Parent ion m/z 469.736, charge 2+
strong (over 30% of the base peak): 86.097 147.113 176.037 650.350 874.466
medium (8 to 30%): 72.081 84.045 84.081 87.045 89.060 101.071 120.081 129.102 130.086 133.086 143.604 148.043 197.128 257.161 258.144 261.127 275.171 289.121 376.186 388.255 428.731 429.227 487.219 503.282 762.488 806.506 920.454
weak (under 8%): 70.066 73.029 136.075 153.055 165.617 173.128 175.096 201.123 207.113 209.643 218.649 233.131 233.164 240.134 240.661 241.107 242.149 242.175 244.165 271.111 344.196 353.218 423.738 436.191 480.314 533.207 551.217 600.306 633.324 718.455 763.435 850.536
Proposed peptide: (fo)-M(ox)LFDIQK (prob. 0.90)
Molecular formula: C42H67N9O13S
Calculated monoisotopic mass: 937.4579 Da
Matched intensity: 66%
Cleavages seen: 6 of 6
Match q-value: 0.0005
Precursor neutral mass: 937.457 Da
Residues whose order the peaks leave open: none
Fragment ions: 84.05 [immonium Q-NH3] | 84.08 [immonium K-NH3] | 86.10 [immonium L/I] | 101.07 [immonium Q] | 120.08 [immonium F] | 129.10 [y1-H2O] | 130.09 [y1-NH3] | 147.11 [y1] | 148.04 [a1] | 176.04 [b1] | 242.15 [internal-IQ] | 257.16 [y2-H2O] | 258.14 [y2-NH3] | 261.13 [a2] | 271.11 [b2-H2O] | 275.17 [y2] | 289.12 [b2] | 376.19 [internal-LFD] | 388.26 [y3] | 436.19 [b3] | 487.22 [b4-CH4SO] | 503.28 [y4] | 533.21 [b4-H2O] | 551.22 [b4] | 600.31 [b5-CH4SO] | 633.32 [y5-NH3] | 650.35 [y5] | 763.44 [y6]

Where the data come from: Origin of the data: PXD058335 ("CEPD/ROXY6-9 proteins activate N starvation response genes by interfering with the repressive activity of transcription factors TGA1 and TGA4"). The sample derives from Arabidopsis thaliana. Conditions of this sample: strain: Col-0; material: root; treatment: biotin 150 µM, 1 h; extract: streptavidin pull-down of biotinylated proteins. For digestion, trypsin was used. The mass spectrometer used for acquisition was Q Exactive HF. Note that fragments of known charge are reported as if singly charged.